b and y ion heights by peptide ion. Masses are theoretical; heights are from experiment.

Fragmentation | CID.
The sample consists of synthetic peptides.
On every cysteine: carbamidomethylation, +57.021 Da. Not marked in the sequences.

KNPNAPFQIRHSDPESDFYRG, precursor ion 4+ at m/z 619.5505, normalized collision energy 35
753.384: 100.0 b(13) 2+
502.592: 89.7 b(13) 3+
485.717: 50.2 y(8) 2+
783.033: 32.9 y(20) 3+
744.331: 31.5 y(6)
970.427: 25.5 y(8)
577.957: 16.2 b(15) 3+
645.310: 14.2 b(17) 3+
542.272: 12.3 y(4)
866.432: 9.8 b(15) 2+
657.299: 9.2 y(5)
606.968: 7.9 b(16) 3+
395.204: 6.1 y(3)
583.825: 6.0 b(10) 2+
525.278: 5.7 b(5)
975.958: 5.6 y(16) 2+
652.355: 5.2 b(11) 2+
543.230: 5.2 y(9) 2+
534.943: 4.7 b(14) 3+
873.374: 4.3 y(7)
853.898: 4.0 y(14) 2+
789.868: 3.3 y(13) 2+
650.975: 3.2 y(16) 3+
967.461: 3.0 b(17) 2+
733.326: 3.0 y(12) 2+
694.333: 2.5 b(18) 3+
695.871: 2.4 b(12) 2+
1011.477: 2.3 y(17) 2+
748.687: 2.2 b(19) 3+
464.249: 1.7 b(12) 3+
800.721: 1.5 b(20) 3+
769.399: 1.5 b(7)
449.233: 1.3 b(8) 2+
243.145: 1.3 b(2)
655.276: 1.2 y(11) 2+
712.668: 1.2 y(18) 3+
311.669: 1.1 b(6) 2+
454.241: 1.0 b(4)
801.910: 0.9 b(14) 2+
927.432: 0.9 y(15) 2+
372.669: 0.8 y(6) 2+
897.458: 0.8 b(8)
674.654: 0.7 y(17) 3+
909.948: 0.6 b(16) 2+
340.198: 0.6 b(3)
329.153: 0.5 y(5) 2+
437.186: 0.5 y(11) 3+
437.190: 0.5 y(7) 2+
232.140: 0.5 y(2)
1068.498: 0.5 y(18) 2+
198.106: 0.4 y(3) 2+
1166.643: 0.4 b(10)
435.239: 0.4 b(11) 3+
263.143: 0.4 b(5) 2+
385.203: 0.3 b(7) 2+
1010.542: 0.3 b(9)
1040.995: 0.2 b(18) 2+
1085.453: 0.2 y(9)
1172.485: 0.2 y(10)

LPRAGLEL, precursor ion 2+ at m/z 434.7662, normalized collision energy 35
369.219: 100.0 b(7) 2+
737.430: 73.8 b(7)
608.388: 41.6 b(6)
378.224: 32.7 y(7) 2+
755.441: 19.1 y(7)
132.102: 9.9 y(1)
658.388: 8.6 y(6)
495.304: 7.3 b(5)
367.245: 5.8 b(3)
261.145: 4.5 y(2)
502.287: 2.9 y(5)
304.698: 2.8 b(6) 2+
211.144: 2.1 b(2)
438.282: 1.6 b(4)
248.156: 1.0 b(5) 2+
374.229: 0.9 y(3)
219.645: 0.2 b(4) 2+
329.698: 0.1 y(6) 2+

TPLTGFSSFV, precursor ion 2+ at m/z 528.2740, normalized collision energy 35
938.462: 100.0 b(9)
470.261: 50.9 b(5)
439.219: 24.1 y(4)
265.155: 23.1 y(2)
791.393: 19.8 b(8)
617.329: 19.5 b(6)
704.361: 11.4 b(7)
586.287: 9.5 y(5)
352.187: 6.1 y(3)
312.192: 2.4 b(3)
744.356: 2.2 y(7)
413.239: 2.1 b(4)
643.309: 1.6 y(6)
199.108: 0.9 b(2)
857.440: 0.5 y(8)
954.493: 0.1 y(9)

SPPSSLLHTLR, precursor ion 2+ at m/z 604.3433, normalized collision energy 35
1023.595: 100.0 y(9)
512.301: 85.9 y(9) 2+
560.827: 77.3 y(10) 2+
526.310: 40.8 y(4)
639.394: 31.3 y(5)
288.203: 21.9 y(2)
819.436: 21.6 b(8)
389.251: 21.1 y(3)
569.293: 17.8 b(6)
926.542: 17.0 y(8)
839.510: 16.1 y(7)
682.377: 16.0 b(7)
752.478: 14.4 y(6)
185.092: 10.9 b(2)
1033.568: 9.9 b(10)
517.287: 8.4 b(10) 2+
369.177: 7.1 b(4)
920.484: 6.9 b(9)
456.209: 6.1 b(5)
420.259: 5.5 y(7) 2+
282.145: 5.4 b(3)
463.775: 4.9 y(8) 2+
175.119: 3.7 y(1)
410.222: 1.8 b(8) 2+
320.200: 1.2 y(5) 2+
1120.647: 0.3 y(10)

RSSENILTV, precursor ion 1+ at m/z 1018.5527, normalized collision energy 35
460.215: 100.0 b(4)
901.474: 97.9 b(8)
800.426: 51.3 b(7)
574.258: 45.1 b(5)
687.342: 20.0 b(6)
331.172: 10.5 b(3)
862.452: 4.2 y(8)
775.420: 1.8 y(7)
688.388: 1.2 y(6)
332.218: 1.1 y(3)
559.345: 1.1 y(5)

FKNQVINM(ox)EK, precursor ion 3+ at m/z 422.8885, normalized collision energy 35
650.318: 100.0 y(5)
537.234: 85.8 y(4)
365.716: 64.3 b(6) 2+
309.174: 62.0 b(5) 2+
617.341: 33.7 b(5)
325.663: 30.7 y(5) 2+
390.214: 26.7 b(3)
560.295: 25.5 y(9) 2+
560.776: 25.5 b(9) 2+
518.272: 21.9 b(4)
496.247: 18.8 y(8) 2+
496.255: 18.8 b(8) 2+
276.155: 12.2 y(2)
276.171: 12.2 b(2)
375.197: 11.6 y(6) 2+
259.640: 11.2 b(4) 2+
147.113: 10.0 y(1)
439.226: 7.2 y(7) 2+
749.386: 4.9 y(6)
730.425: 4.6 b(6)
269.121: 4.3 y(4) 2+
212.099: 0.7 y(3) 2+
844.468: 0.7 b(7)
423.191: 0.6 y(3)

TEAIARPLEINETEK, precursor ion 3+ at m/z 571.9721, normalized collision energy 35
742.409: 100.0 y(13) 2+
650.349: 23.7 y(11) 2+
706.891: 18.4 y(12) 2+
231.098: 12.1 b(2)
302.135: 5.3 b(3)
415.219: 2.7 b(4)
614.830: 2.5 y(10) 2+
536.780: 2.0 y(9) 2+
733.373: 1.6 y(6)
506.246: 1.5 y(4)
488.253: 1.2 y(8) 2+
620.289: 0.9 y(5)
806.931: 0.8 y(14) 2+
642.357: 0.7 b(6)
491.272: 0.6 b(9) 2+
1072.552: 0.6 y(9)
486.256: 0.6 b(5)
784.402: 0.6 b(14) 2+
547.814: 0.6 b(10) 2+
321.682: 0.6 b(6) 2+
862.415: 0.4 y(7)
367.190: 0.4 y(6) 2+
377.203: 0.3 y(3)
981.536: 0.3 b(9)
426.751: 0.2 b(8) 2+
370.208: 0.2 b(7) 2+
852.494: 0.1 b(8)
1094.620: 0.1 b(10)
310.648: 0.1 y(5) 2+
975.499: 0.1 y(8)
604.835: 0.1 b(11) 2+
1208.663: 0.1 b(11)
189.105: 0.1 y(3) 2+
739.410: 0.1 b(7)
276.155: 0.1 y(2)
1337.706: 0.1 b(12)

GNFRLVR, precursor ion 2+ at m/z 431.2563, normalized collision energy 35
687.394: 100.0 b(6)
175.119: 64.8 y(1)
387.271: 53.8 y(3)
402.746: 31.2 y(6) 2+
274.187: 29.8 y(2)
345.724: 23.7 y(5) 2+
588.325: 16.4 b(5)
475.241: 11.4 b(4)
172.072: 10.5 b(2)
319.140: 5.6 b(3)
272.190: 5.4 y(4) 2+
543.373: 4.6 y(4)
344.200: 2.8 b(6) 2+
690.441: 1.9 y(5)
294.666: 1.5 b(5) 2+
804.484: 0.6 y(6)

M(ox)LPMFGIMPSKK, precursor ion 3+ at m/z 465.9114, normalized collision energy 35
568.304: 100.0 y(10) 2+
459.293: 10.8 y(4)
261.127: 7.5 b(2)
454.257: 4.9 y(8) 2+
624.846: 4.3 y(11) 2+
806.394: 3.6 b(7)
590.333: 3.4 y(5)
625.311: 2.4 b(11) 2+
693.310: 2.0 b(6)
380.723: 1.9 y(7) 2+
295.670: 1.8 y(5) 2+
519.777: 1.5 y(9) 2+
230.150: 1.3 y(4) 2+
907.507: 1.0 y(8)
275.208: 0.8 y(2)
352.212: 0.6 y(6) 2+
760.439: 0.6 y(7)
147.113: 0.6 y(1)
937.434: 0.5 b(8)
489.220: 0.4 b(4)
703.417: 0.4 y(6)
362.240: 0.3 y(3)
636.288: 0.3 b(5)
358.180: 0.3 b(3)
181.624: 0.1 y(3) 2+
138.108: 0.1 y(2) 2+

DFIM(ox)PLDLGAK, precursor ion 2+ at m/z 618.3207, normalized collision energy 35
713.419: 100.0 y(7)
860.455: 47.0 y(8)
487.273: 45.6 y(9) 2+
523.222: 42.3 b(4)
376.187: 16.6 b(3)
263.103: 14.3 b(2)
430.731: 8.8 y(8) 2+
973.539: 6.7 y(9)
388.255: 5.9 y(4)
503.282: 4.4 y(5)
848.386: 2.8 b(7)
560.807: 2.7 y(10) 2+
733.359: 2.3 b(6)
961.470: 1.8 b(8)
275.171: 1.6 y(3)
1089.529: 1.3 b(10)
1018.491: 0.5 b(9)
218.150: 0.4 y(2)
357.213: 0.3 y(7) 2+

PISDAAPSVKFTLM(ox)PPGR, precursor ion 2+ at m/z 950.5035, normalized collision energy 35
1345.730: 100.0 y(12)
426.246: 31.0 y(4)
1062.576: 30.7 y(9)
787.413: 26.8 y(7)
845.435: 25.4 y(16) 2+
744.406: 24.4 y(14) 2+
934.482: 21.1 y(8)
555.277: 20.7 b(6)
673.368: 20.6 y(12) 2+
1474.761: 18.0 b(14)
413.203: 16.0 b(4)
1416.767: 13.2 y(13)
786.411: 9.3 b(15) 2+
573.281: 9.0 y(5)
1248.677: 8.6 y(11)
1327.726: 8.5 b(13)
1113.594: 7.1 b(11)
484.240: 6.8 b(5)
838.430: 6.3 b(9)
1161.645: 6.3 y(10)
901.977: 6.2 y(17) 2+
686.365: 5.9 y(6)
708.887: 5.1 y(13) 2+
664.366: 5.1 b(13) 2+
1487.804: 4.8 y(14)
801.919: 4.5 y(15) 2+
739.362: 3.8 b(8)
652.330: 3.7 b(7)
1214.642: 3.5 b(12)
966.525: 3.4 b(10)
298.176: 3.1 b(3)
863.448: 2.6 b(17) 2+
834.937: 2.6 b(16) 2+
581.326: 2.1 y(10) 2+
1689.863: 2.0 y(16)
531.792: 1.7 y(9) 2+
329.193: 1.5 y(3)
1725.888: 1.3 b(17)
1602.831: 0.4 y(15)
557.301: 0.3 b(11) 2+

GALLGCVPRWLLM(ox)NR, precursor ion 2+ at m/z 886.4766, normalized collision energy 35
1336.756: 100.0 b(12)
857.966: 70.9 y(14) 2+
848.445: 63.3 y(6)
924.508: 55.2 b(9)
1597.834: 50.9 b(14)
1223.672: 39.1 b(11)
822.447: 37.8 y(13) 2+
742.399: 37.3 b(13) 2+
671.354: 26.5 b(7)
1110.588: 21.3 b(10)
1101.599: 20.9 y(8)
765.905: 19.9 y(12) 2+
662.365: 19.3 y(5)
572.286: 18.7 b(6)
355.234: 18.4 b(4)
412.255: 17.3 b(5)
668.882: 16.7 b(12) 2+
549.281: 16.1 y(4)
1200.667: 14.1 y(9)
799.421: 13.7 b(14) 2+
289.162: 13.0 y(2)
1417.719: 11.7 y(11)
1530.803: 9.4 y(12)
680.852: 9.1 y(10) 2+
436.197: 8.6 y(3)
612.340: 8.6 b(11) 2+
1004.546: 7.9 y(7)
1483.791: 7.7 b(13)
1643.887: 6.1 y(13)
709.363: 5.9 y(11) 2+